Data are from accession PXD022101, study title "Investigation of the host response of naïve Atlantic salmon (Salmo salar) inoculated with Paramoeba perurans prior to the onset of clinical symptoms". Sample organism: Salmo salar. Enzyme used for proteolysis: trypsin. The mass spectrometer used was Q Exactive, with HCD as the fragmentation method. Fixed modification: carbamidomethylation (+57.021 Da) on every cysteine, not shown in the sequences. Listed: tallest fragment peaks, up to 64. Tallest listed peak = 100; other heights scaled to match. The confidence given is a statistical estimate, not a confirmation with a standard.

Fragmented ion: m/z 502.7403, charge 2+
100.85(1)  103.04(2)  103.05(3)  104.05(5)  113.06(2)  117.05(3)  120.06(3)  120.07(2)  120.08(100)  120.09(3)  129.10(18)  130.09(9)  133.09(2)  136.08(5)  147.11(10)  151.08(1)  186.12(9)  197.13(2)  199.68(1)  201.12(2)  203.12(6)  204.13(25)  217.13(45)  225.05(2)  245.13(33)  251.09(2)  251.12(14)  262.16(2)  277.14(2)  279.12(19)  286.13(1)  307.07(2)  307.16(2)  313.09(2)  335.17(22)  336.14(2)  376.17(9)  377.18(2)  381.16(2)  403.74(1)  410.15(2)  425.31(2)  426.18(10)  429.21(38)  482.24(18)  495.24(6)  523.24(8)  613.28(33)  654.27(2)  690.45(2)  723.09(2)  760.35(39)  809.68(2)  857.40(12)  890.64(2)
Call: FPFMFMGK
Probability correct: 99%
Chemical formula: C50H69N9O9S2
Bond coverage: 7 of 7
Precursor neutral mass: 1003.466 Da
Stretches of unproven order: none
Explained peaks:
104.05  Imm-M
120.08  Imm-F
129.10  y1-H2O
130.09  y1-NH3
147.11  y1
186.12  y2-H2O
204.13  y2
217.13  a2
245.13  b2
251.12  internal-FM-CO
279.12  internal-FM
335.17  y3
336.14  internal-FMG
376.17  internal-PFM
410.15  internal-MFM
426.18  internal-FMF
429.21  y7++
482.24  y4
495.24  a4
523.24  b4
613.28  y5
760.35  y6
857.40  y7